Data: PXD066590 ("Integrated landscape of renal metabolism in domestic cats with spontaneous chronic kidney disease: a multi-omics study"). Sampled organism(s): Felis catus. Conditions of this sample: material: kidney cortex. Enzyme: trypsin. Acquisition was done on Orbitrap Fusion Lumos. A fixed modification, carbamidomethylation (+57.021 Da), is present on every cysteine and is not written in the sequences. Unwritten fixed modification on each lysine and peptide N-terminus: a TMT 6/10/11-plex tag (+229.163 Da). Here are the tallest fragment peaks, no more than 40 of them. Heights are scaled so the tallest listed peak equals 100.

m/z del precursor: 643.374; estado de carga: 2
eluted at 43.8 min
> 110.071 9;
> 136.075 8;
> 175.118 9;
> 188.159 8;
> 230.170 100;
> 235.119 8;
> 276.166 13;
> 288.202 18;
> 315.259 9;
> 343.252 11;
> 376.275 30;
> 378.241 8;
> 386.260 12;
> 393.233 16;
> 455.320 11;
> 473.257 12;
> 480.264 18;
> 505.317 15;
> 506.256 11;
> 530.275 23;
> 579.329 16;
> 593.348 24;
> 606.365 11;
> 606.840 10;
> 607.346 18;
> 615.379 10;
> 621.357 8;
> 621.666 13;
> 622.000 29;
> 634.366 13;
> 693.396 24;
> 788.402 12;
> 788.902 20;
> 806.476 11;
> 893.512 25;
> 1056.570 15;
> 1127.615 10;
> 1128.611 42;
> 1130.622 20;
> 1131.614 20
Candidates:
* YSISTEK (0.99)
From protein: Cysteine protease (ATG4B, A0ABI7X2D3)
Protein's organism: Felis catus
Peak identities:
> 110.071 9 = n/a;
> 136.075 8 = immonium Y;
> 175.118 9 = n/a;
> 188.159 8 = n/a;
> 230.170 100 = tag ion;
> 235.119 8 = n/a;
> 276.166 13 = n/a;
> 288.202 18 = n/a;
> 315.259 9 = n/a;
> 343.252 11 = n/a;
> 376.275 30 = y1;
> 378.241 8 = n/a;
> 386.260 12 = n/a;
> 393.233 16 = b1;
> 455.320 11 = n/a;
> 473.257 12 = n/a;
> 480.264 18 = b2;
> 505.317 15 = y2;
> 506.256 11 = n/a;
> 530.275 23 = n/a;
> 579.329 16 = n/a;
> 593.348 24 = b3;
> 606.365 11 = y3;
> 606.840 10 = n/a;
> 607.346 18 = n/a;
> 615.379 10 = n/a;
> 621.357 8 = n/a;
> 621.666 13 = n/a;
> 622.000 29 = n/a;
> 634.366 13 = prec-H2O^2+;
> 693.396 24 = y4;
> 788.402 12 = n/a;
> 788.902 20 = n/a;
> 806.476 11 = y5;
> 893.512 25 = y6;
> 1056.570 15 = n/a;
> 1127.615 10 = n/a;
> 1128.611 42 = n/a;
> 1130.622 20 = n/a;
> 1131.614 20 = n/a